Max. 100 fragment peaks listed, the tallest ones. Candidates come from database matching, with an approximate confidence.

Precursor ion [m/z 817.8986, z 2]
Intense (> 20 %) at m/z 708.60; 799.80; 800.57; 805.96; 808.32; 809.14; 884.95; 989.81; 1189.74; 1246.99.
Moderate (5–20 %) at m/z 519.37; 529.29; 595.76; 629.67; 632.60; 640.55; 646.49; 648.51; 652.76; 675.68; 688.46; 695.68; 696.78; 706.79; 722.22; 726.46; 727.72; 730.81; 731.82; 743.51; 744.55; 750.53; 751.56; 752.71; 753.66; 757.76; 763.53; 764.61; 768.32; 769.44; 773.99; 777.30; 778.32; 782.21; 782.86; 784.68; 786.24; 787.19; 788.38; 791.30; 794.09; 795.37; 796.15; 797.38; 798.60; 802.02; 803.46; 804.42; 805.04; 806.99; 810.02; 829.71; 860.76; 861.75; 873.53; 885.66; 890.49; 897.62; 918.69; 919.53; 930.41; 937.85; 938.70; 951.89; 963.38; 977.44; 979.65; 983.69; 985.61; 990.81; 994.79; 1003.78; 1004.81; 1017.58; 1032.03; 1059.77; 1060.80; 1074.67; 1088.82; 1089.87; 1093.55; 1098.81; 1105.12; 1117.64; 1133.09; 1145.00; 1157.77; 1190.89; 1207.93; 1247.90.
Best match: SSDVGTVEDIINTER
Probability: 0.99
Theoretical neutral mass: 1633.7795 Da; Matched intensity: 23%; Cleavages seen: 7 of 14; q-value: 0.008; Precursor neutral mass: 1633.783 Da
Fragment ions:
632.60,y5
860.76,y7
989.81,y8
1088.82,y9
1189.74,y10
1246.99,y11
646.49,b7
890.49,b9
1003.78,b10
985.61,b10-18
1098.81,b11-18
519.37,y4 or a6
809.14,precursor-18^2+
990.81,y8 iso1
1004.81,b10 iso1
1089.87,y9 iso1
1190.89,y10 iso1
1247.90,y11 iso1

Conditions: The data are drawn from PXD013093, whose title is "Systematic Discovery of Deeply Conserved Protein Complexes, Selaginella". Organism(s): Selaginella moellendorffii. Conditions of this sample: run type: fraction series; material: green tissue; extract: native protein extract, size exclusion chromatography; fraction: SEC fraction 05. The proteins had been digested by trypsin. Instrument of acquisition: Orbitrap Fusion Lumos. Fragment tolerance: 0.5 m/z.